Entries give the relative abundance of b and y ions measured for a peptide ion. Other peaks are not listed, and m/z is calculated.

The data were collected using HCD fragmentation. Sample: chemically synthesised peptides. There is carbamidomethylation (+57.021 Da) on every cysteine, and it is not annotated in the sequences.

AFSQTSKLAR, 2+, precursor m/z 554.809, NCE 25
175.1190 ; intensité 7.9 (y1)
219.1128 ; intensité 25.6 (b2)
246.1561 ; intensité 4.8 (y2)
306.1448 ; intensité 6.0 (b3)
338.2110 ; intensité 1.1 (y6^2)
359.2401 ; intensité 7.2 (y3)
402.2403 ; intensité 10.7 (y7^2)
434.2034 ; intensité 2.6 (b4)
445.7563 ; intensité 100.0 (y8^2)
487.3351 ; intensité 5.4 (y4)
519.2905 ; intensité 29.0 (y9^2)
535.2511 ; intensité 4.2 (b5)
574.3671 ; intensité 21.0 (y5)
622.2831 ; intensité 1.1 (b6)
675.4148 ; intensité 27.8 (y6)
750.3781 ; intensité 1.2 (b7)
803.4734 ; intensité 11.3 (y7)
863.4622 ; intensité 2.5 (b8)
890.5054 ; intensité 38.9 (y8)
934.4993 ; intensité 4.2 (b9)
1037.5739 ; intensité 0.9 (y9)

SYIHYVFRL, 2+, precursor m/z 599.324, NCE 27
132.1019 ; intensité 0.9 (y1)
251.1026 ; intensité 37.3 (b2)
288.2030 ; intensité 3.1 (y2)
364.1867 ; intensité 4.7 (b3)
382.1923 ; intensité 0.7 (b6^2)
417.7347 ; intensité 100.0 (y6^2)
435.2714 ; intensité 10.7 (y3)
474.2767 ; intensité 36.0 (y7^2)
501.2456 ; intensité 21.6 (b4)
533.7771 ; intensité 12.5 (b8^2)
534.3398 ; intensité 28.2 (y4)
555.8083 ; intensité 8.0 (y8^2)
664.3090 ; intensité 9.9 (b5)
697.4032 ; intensité 84.4 (y5)
763.3774 ; intensité 4.7 (b6)
834.4621 ; intensité 77.3 (y6)
910.4457 ; intensité 1.4 (b7)
947.5461 ; intensité 17.4 (y7)

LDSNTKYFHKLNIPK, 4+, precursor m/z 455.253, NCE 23
147.1128 ; intensité 1.4 (y1)
229.1183 ; intensité 6.2 (b2)
244.1656 ; intensité 4.1 (y2)
292.6920 ; intensité 0.1 (y5^2)
316.1503 ; intensité 0.2 (b3)
330.1716 ; intensité 0.3 (b6^2)
356.7394 ; intensité 1.9 (y6^2)
357.2496 ; intensité 1.0 (y3)
369.5137 ; intensité 0.3 (b9^3)
387.2256 ; intensité 0.7 (y9^3)
412.2120 ; intensité 1.1 (b10^3)
425.2689 ; intensité 1.5 (y7^2)
429.9239 ; intensité 0.8 (y10^3)
449.9067 ; intensité 5.0 (b11^3)
463.6065 ; intensité 0.6 (y11^3)
471.2926 ; intensité 0.7 (y4)
498.8031 ; intensité 1.0 (y8^2)
501.6208 ; intensité 1.9 (y12^3)
525.6157 ; intensité 1.0 (b13^3)
530.6315 ; intensité 37.2 (y13^3)
553.7669 ; intensité 0.3 (b9^2)
557.9666 ; intensité 0.7 (b14^3)
568.9738 ; intensité 100.0 (y14^3)
580.3348 ; intensité 3.0 (y9^2)
584.3766 ; intensité 2.2 (y5)
617.8144 ; intensité 1.2 (b10^2)
644.3823 ; intensité 0.7 (y10^2)
674.3564 ; intensité 0.5 (b11^2)
694.9061 ; intensité 0.8 (y11^2)
712.4716 ; intensité 0.9 (y6)
731.3779 ; intensité 2.1 (b12^2)
751.9276 ; intensité 0.6 (y12^2)
787.9199 ; intensité 0.3 (b13^2)
849.5305 ; intensité 0.2 (y7)

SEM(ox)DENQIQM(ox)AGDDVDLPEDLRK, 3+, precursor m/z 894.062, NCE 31
147.1128 ; intensité 5.6 (y1)
217.0819 ; intensité 18.6 (b2)
303.2139 ; intensité 5.8 (y2)
364.1173 ; intensité 6.8 (b3)
379.2138 ; intensité 42.9 (y6^2)
416.2980 ; intensité 39.1 (y3)
435.7558 ; intensité 13.9 (y7^2)
479.1442 ; intensité 6.8 (b4)
493.2693 ; intensité 3.5 (y8^2)
531.3250 ; intensité 11.2 (y4)
600.3170 ; intensité 4.0 (y10^2)
608.1868 ; intensité 10.9 (b5)
660.3675 ; intensité 9.5 (y5)
686.3412 ; intensité 4.6 (y12^2)
721.8597 ; intensité 5.1 (y13^2)
722.2297 ; intensité 5.6 (b6)
757.4203 ; intensité 100.0 (y6)
795.3774 ; intensité 8.8 (y14^2)
859.4067 ; intensité 5.3 (y15^2)
870.5043 ; intensité 38.8 (y7)
915.9487 ; intensité 11.2 (y16^2)
963.3724 ; intensité 6.5 (b8)
985.5313 ; intensité 30.9 (y8)
1036.9995 ; intensité 8.1 (y18^2)
1084.5997 ; intensité 10.2 (y9)
1101.5208 ; intensité 3.6 (y19^2)
1199.6266 ; intensité 10.8 (y10)
1238.4664 ; intensité 2.9 (b10)
1314.6536 ; intensité 6.3 (y11)
1371.6750 ; intensité 15.6 (y12)
1442.7122 ; intensité 12.5 (y13)

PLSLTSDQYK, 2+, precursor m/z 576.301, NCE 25
147.1128 ; intensité 5.3 (y1)
211.1441 ; intensité 67.3 (b2)
298.1761 ; intensité 23.6 (b3)
310.1761 ; intensité 3.6 (y2)
411.2602 ; intensité 8.6 (b4)
438.2347 ; intensité 5.7 (y3)
471.2324 ; intensité 0.8 (y8^2)
512.3079 ; intensité 4.0 (b5)
527.7744 ; intensité 1.7 (y9^2)
553.2617 ; intensité 4.1 (y4)
599.3399 ; intensité 0.7 (b6)
640.2937 ; intensité 14.2 (y5)
741.3414 ; intensité 30.6 (y6)
842.4254 ; intensité 1.8 (b8)
854.4254 ; intensité 14.1 (y7)
941.4575 ; intensité 100.0 (y8)
1005.4888 ; intensité 1.4 (b9)
1054.5415 ; intensité 16.1 (y9)

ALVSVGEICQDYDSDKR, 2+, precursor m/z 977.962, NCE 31
175.1190 ; intensité 22.3 (y1)
185.1284 ; intensité 78.3 (b2)
284.1969 ; intensité 29.5 (b3)
303.2139 ; intensité 100.0 (y2)
371.2289 ; intensité 28.3 (b4)
418.2408 ; intensité 3.9 (y3)
470.2973 ; intensité 3.5 (b5)
505.2729 ; intensité 34.2 (y4)
527.3188 ; intensité 2.7 (b6)
593.7433 ; intensité 5.9 (y9^2)
620.2998 ; intensité 12.1 (y5)
650.2853 ; intensité 6.6 (y10^2)
656.3614 ; intensité 8.3 (b7)
714.8066 ; intensité 3.3 (y11^2)
743.3174 ; intensité 20.2 (y12^2)
769.4454 ; intensité 2.2 (b8)
783.3632 ; intensité 34.0 (y6)
792.8516 ; intensité 11.7 (y13^2)
836.3676 ; intensité 22.8 (y14^2)
885.9018 ; intensité 12.3 (y15^2)
898.3901 ; intensité 20.0 (y7)
942.4438 ; intensité 2.3 (y16^2)
1026.4487 ; intensité 18.8 (y8)
1186.4794 ; intensité 61.2 (y9)
1299.5634 ; intensité 34.3 (y10)
1428.6060 ; intensité 14.1 (y11)
1485.6274 ; intensité 80.9 (y12)
1584.6959 ; intensité 12.2 (y13)
1671.7279 ; intensité 22.1 (y14)
1770.7963 ; intensité 3.7 (y15)

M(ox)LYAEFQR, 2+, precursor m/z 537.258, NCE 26
175.1190 ; intensité 4.3 (y1)
261.1267 ; intensité 36.1 (b2)
303.1775 ; intensité 3.8 (y2)
325.6665 ; intensité 0.1 (y5^2)
407.1981 ; intensité 2.6 (y6^2)
424.1901 ; intensité 24.5 (b3)
450.2459 ; intensité 13.5 (y3)
463.7402 ; intensité 0.2 (y7^2)
495.2272 ; intensité 2.2 (b4)
579.2885 ; intensité 19.3 (y4)
624.2698 ; intensité 1.3 (b5)
650.3256 ; intensité 57.4 (y5)
771.3382 ; intensité 0.4 (b6)
813.3890 ; intensité 100.0 (y6)
899.3968 ; intensité 0.1 (b7)
926.4730 ; intensité 9.0 (y7)

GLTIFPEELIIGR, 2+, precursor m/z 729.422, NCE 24
171.1128 ; intensité 3.5 (b2)
175.1190 ; intensité 0.5 (y1)
232.1404 ; intensité 4.5 (y2)
272.1605 ; intensité 22.7 (b3)
345.2245 ; intensité 3.7 (y3)
385.2445 ; intensité 15.4 (b4)
415.2425 ; intensité 0.1 (y7^2)
458.3085 ; intensité 2.3 (y4)
463.7689 ; intensité 12.3 (y8^2)
532.3130 ; intensité 10.6 (b5)
537.3031 ; intensité 18.2 (y9^2)
571.3926 ; intensité 1.7 (y5)
593.8452 ; intensité 0.8 (y10^2)
629.3657 ; intensité 0.6 (b6)
644.3690 ; intensité 2.4 (y11^2)
700.4352 ; intensité 1.7 (y6)
758.4083 ; intensité 0.2 (b7)
829.4778 ; intensité 2.9 (y7)
887.4509 ; intensité 0.2 (b8)
926.5306 ; intensité 100.0 (y8)
1000.5350 ; intensité 0.6 (b9)
1073.5990 ; intensité 51.0 (y9)
1113.6190 ; intensité 0.7 (b10)
1186.6830 ; intensité 6.2 (y10)
1226.7031 ; intensité 0.3 (b11)
1287.7307 ; intensité 1.9 (y11)

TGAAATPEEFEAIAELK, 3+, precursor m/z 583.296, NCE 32
147.1128 ; intensité 14.5 (y1)
159.0764 ; intensité 30.4 (b2)
230.1135 ; intensité 16.4 (b3)
260.1969 ; intensité 37.6 (y2)
287.1840 ; intensité 5.3 (y5^2)
301.1506 ; intensité 6.6 (b4)
372.1878 ; intensité 2.6 (b5)
389.2395 ; intensité 15.1 (y3)
460.2766 ; intensité 79.4 (y4)
460.7580 ; intensité 3.4 (y8^2)
525.2793 ; intensité 1.4 (y9^2)
573.3607 ; intensité 54.1 (y5)
638.3270 ; intensité 5.0 (y11^2)
644.3978 ; intensité 100.0 (y6)
773.4404 ; intensité 55.2 (y7)
920.5088 ; intensité 30.7 (y8)
1049.5514 ; intensité 13.3 (y9)
1178.5940 ; intensité 9.6 (y10)
1275.6467 ; intensité 1.8 (y11)